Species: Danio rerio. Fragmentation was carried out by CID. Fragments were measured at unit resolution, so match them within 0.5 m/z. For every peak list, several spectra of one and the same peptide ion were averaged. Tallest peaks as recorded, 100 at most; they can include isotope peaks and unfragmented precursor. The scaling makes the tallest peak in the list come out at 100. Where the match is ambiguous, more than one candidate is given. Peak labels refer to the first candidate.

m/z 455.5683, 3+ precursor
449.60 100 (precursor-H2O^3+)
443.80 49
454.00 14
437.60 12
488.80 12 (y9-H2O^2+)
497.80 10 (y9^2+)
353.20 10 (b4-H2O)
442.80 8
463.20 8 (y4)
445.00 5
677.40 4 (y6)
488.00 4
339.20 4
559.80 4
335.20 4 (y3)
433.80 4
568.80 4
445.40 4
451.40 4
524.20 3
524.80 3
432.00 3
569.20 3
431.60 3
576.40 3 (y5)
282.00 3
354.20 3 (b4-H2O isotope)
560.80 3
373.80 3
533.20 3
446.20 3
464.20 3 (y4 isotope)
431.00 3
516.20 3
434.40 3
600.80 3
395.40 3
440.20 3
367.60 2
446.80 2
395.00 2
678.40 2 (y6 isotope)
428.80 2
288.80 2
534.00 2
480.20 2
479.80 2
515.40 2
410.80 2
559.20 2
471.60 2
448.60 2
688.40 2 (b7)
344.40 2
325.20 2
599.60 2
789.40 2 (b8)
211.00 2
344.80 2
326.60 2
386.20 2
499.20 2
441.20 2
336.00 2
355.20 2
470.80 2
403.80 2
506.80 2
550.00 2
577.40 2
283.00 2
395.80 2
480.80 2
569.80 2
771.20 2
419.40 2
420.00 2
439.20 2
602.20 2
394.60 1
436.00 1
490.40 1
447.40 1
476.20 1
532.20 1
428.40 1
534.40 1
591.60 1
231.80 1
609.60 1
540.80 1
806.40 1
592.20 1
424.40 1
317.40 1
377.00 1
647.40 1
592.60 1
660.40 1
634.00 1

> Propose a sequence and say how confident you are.
* EVAASTETLQSTK (prob. 99%)

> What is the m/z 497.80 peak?
The peak at m/z 497.80 is assigned to y9^2+, which represents the last 9 residues (STETLQSTK), charge 2+.

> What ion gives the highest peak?
m/z: 449.60 | Ion: precursor-H2O^3+ | Description: the whole peptide after loss of water

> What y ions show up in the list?
y3, y4, y5, y6 and y9.